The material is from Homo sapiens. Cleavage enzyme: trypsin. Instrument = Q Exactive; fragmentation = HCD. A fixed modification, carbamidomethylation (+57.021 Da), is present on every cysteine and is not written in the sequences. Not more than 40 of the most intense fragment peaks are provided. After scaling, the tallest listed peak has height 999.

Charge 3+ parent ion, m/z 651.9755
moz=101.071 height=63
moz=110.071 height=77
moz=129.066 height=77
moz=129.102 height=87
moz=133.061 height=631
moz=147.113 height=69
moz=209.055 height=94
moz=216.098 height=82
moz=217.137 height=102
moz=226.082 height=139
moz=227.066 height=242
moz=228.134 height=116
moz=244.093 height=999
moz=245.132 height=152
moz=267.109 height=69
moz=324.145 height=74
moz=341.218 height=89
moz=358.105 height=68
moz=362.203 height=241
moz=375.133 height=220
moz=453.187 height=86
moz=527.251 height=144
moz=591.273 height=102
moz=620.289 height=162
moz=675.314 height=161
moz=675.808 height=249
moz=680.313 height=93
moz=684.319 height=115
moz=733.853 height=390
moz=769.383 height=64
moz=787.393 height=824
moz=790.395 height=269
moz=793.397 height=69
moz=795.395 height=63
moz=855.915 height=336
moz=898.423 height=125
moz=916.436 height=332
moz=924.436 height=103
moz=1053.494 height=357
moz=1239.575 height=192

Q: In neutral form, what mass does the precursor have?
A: With 1.00728 as the proton mass, (m/z − 1.00728) × 3 = 1952.905 Da.

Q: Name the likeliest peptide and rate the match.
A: {"DQMLVQWHEPVNDGGTK": "high, 99%"}

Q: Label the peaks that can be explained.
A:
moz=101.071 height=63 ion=Imm-Q
moz=110.071 height=77 ion=Imm-H
moz=129.066 height=77 ion=?
moz=129.102 height=87 ion=y1-H2O
moz=133.061 height=631 ion=?
moz=147.113 height=69 ion=y1
moz=209.055 height=94 ion=?
moz=216.098 height=82 ion=a2
moz=217.137 height=102 ion=internal ML-CO
moz=226.082 height=139 ion=b2-H2O
moz=227.066 height=242 ion=b2-NH3
moz=228.134 height=116 ion=internal VQ
moz=244.093 height=999 ion=b2
moz=245.132 height=152 ion=internal ML
moz=267.109 height=69 ion=internal HE
moz=324.145 height=74 ion=internal WH
moz=341.218 height=89 ion=internal LVQ
moz=358.105 height=68 ion=b3-NH3
moz=362.203 height=241 ion=y4
moz=375.133 height=220 ion=b3
moz=453.187 height=86 ion=internal WHE
moz=527.251 height=144 ion=y10++
moz=591.273 height=102 ion=y6
moz=620.289 height=162 ion=y11++
moz=675.314 height=161 ion=y12-H2O++
moz=675.808 height=249 ion=y12-NH3++
moz=680.313 height=93 ion=?
moz=684.319 height=115 ion=y12++
moz=733.853 height=390 ion=y13++
moz=769.383 height=64 ion=y8-H2O
moz=787.393 height=824 ion=y8
moz=790.395 height=269 ion=y14++
moz=793.397 height=69 ion=?
moz=795.395 height=63 ion=?
moz=855.915 height=336 ion=y15++
moz=898.423 height=125 ion=y9-H2O
moz=916.436 height=332 ion=y9
moz=924.436 height=103 ion=?
moz=1053.494 height=357 ion=y10
moz=1239.575 height=192 ion=y11

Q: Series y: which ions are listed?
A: y1, y4, y6, y8, y9, y10, y11, y12, y13, y14 and y15.

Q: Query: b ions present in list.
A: b2 and b3.